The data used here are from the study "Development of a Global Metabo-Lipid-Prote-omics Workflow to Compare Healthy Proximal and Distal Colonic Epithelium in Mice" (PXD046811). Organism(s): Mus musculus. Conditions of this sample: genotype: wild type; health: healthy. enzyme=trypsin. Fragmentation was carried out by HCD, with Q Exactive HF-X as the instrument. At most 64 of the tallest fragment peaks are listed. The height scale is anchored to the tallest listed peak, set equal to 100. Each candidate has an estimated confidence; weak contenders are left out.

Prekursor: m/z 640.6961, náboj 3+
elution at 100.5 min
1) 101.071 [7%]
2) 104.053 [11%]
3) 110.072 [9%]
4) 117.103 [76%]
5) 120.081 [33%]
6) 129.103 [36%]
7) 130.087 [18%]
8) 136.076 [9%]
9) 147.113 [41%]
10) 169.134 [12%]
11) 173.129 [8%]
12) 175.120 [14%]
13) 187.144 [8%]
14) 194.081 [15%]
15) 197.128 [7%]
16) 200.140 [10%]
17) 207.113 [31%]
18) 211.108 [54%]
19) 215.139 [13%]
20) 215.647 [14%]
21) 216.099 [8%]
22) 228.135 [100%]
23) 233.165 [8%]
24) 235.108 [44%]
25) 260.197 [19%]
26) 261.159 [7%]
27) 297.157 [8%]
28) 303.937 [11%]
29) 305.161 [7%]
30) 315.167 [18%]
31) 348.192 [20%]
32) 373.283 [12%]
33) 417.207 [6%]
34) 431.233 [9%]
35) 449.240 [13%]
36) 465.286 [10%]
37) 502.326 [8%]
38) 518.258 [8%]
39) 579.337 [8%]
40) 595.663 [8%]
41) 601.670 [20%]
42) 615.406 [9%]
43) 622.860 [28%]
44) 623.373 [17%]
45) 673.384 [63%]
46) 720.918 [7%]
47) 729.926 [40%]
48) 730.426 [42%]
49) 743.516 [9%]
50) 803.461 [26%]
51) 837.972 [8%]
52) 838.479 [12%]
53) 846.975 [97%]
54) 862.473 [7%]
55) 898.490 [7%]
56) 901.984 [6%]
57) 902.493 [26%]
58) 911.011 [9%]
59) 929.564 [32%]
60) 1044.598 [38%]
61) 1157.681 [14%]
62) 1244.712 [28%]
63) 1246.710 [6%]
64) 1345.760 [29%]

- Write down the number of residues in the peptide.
  Length: 17 residues.

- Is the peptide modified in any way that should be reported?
  None to report.

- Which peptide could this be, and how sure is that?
  VQSFLTSLDGEKLELLK, 99%

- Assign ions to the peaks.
  101.071 imm(Q) | 120.081 imm(F) | 129.103 y1-H2O | 130.087 y1-NH3 | 147.113 y1 | 187.144 y3²⁺ | 197.128 int. LT-H2O | 200.140 a2 | 207.113 int. SF-CO | 211.108 b2-NH3 | 215.139 int. LT | 216.099 int. QS | 228.135 b2 | 233.165 int. FL-CO | 235.108 int. SF | 260.197 y2 | 261.159 int. FL | 297.157 b3-H2O | 315.167 b3 | 348.192 int. SFL | 373.283 y3 | 449.240 int. SFLT | 465.286 y8²⁺ | 502.326 y4 | 615.406 y5 | 622.860 y11²⁺ | 673.384 y12²⁺ | 720.918 y13-H2O²⁺ | 729.926 y13²⁺ | 730.426 y13²⁺ iso1 | 803.461 y14²⁺ | 837.972 y15-H2O²⁺ | 838.479 y15-H2O²⁺ iso1 | 846.975 y15²⁺ | 902.493 y16-NH3²⁺ | 911.011 y16²⁺ | 929.564 y8 | 1044.598 y9 | 1157.681 y10 | 1244.712 y11 | 1345.760 y12

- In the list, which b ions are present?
  b2 and b3.

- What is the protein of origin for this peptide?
  Protein Noxp20 (Fam114a1, Q9D281), residues 317 to 333.